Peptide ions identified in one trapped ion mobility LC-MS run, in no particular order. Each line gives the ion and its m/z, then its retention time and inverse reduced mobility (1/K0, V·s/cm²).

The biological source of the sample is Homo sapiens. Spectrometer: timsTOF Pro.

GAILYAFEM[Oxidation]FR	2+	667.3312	78.8	0.987
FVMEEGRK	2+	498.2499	19.4	0.830
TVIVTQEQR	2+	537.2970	24.2	0.857
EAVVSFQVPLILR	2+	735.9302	91.6	1.004
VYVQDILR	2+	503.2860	58.3	0.870
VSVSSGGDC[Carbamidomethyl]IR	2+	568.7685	27.3	0.883
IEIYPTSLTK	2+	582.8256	54.9	0.913
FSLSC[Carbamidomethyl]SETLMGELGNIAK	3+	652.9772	90.0	0.924
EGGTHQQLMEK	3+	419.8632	13.8	0.763
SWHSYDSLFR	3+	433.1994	51.9	0.774
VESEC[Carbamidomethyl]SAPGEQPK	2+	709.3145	19.4	0.945
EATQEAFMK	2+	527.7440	29.8	0.874
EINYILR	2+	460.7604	46.6	0.818
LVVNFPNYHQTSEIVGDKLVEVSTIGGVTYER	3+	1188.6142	85.4	1.144
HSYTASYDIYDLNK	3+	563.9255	48.6	0.867
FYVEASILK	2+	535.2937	60.9	0.871
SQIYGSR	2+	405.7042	13.1	0.764
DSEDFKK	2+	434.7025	4.0	0.780
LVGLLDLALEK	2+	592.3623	86.1	0.930
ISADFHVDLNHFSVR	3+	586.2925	64.0	0.852
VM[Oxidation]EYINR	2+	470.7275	23.7	0.817
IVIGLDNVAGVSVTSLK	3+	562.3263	81.2	0.866
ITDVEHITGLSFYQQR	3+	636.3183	63.9	0.832
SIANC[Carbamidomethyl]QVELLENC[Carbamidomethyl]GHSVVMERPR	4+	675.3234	58.0	0.932
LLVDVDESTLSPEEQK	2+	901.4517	62.1	1.105
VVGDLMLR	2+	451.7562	48.9	0.814
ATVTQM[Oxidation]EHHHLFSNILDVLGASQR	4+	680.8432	68.5	0.900
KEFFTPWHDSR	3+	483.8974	39.7	0.780
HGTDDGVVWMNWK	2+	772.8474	59.5	1.019
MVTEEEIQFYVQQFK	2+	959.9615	86.9	1.134
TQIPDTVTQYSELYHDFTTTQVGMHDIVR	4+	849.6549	85.8	1.029
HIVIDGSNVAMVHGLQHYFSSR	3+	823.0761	64.5	1.022
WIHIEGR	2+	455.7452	32.4	0.824
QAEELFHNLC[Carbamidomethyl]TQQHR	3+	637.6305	38.1	0.890
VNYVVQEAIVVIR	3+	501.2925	75.5	0.802